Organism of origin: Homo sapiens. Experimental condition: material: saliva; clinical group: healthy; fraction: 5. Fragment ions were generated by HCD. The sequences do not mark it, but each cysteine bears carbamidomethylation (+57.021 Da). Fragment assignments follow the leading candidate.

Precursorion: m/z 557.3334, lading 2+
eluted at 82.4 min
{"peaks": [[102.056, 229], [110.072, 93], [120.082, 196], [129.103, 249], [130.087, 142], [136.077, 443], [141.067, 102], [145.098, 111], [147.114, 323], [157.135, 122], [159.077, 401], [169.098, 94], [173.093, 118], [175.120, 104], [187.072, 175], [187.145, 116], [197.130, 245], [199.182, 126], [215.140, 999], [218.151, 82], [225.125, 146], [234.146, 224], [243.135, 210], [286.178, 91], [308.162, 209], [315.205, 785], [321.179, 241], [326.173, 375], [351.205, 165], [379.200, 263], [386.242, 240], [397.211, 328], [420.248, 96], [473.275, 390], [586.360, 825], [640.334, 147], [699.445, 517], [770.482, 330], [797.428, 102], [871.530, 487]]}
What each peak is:
* 147.114 = y1
* 218.151 = y2
* 315.205 = y3
* 386.242 = y4
* 473.275 = y5
* 586.360 = y6
* 699.445 = y7
* 770.482 = y8
* 871.530 = y9
* 243.135 = b2
* 129.103 = y1-H2O
* 130.087 = y1-NH3
* 225.125 = b2-H2O
* 326.173 = b3-H2O
* 397.211 = b4-H2O
* 102.056 = a1
* 215.140 = a2
* 141.067 = internal SA-H2O
* 145.098 = internal TA-CO
* 159.077 = internal SA
* 169.098 = internal AP
* 173.093 = internal TA
* 286.178 = internal LTA
Peptide: ELTAILSAPAK
Confidence: confident, 99%
Competing matches: none found
Precursor mass error: +7.3 ppm; Cleavages seen: 9 of 10; Protein: Guanylate-binding protein 6 (GBP6, Q6ZN66); Taxon: Homo sapiens; Precursor neutral mass: 1112.652 Da; Residues the ladder does not order: E1-L2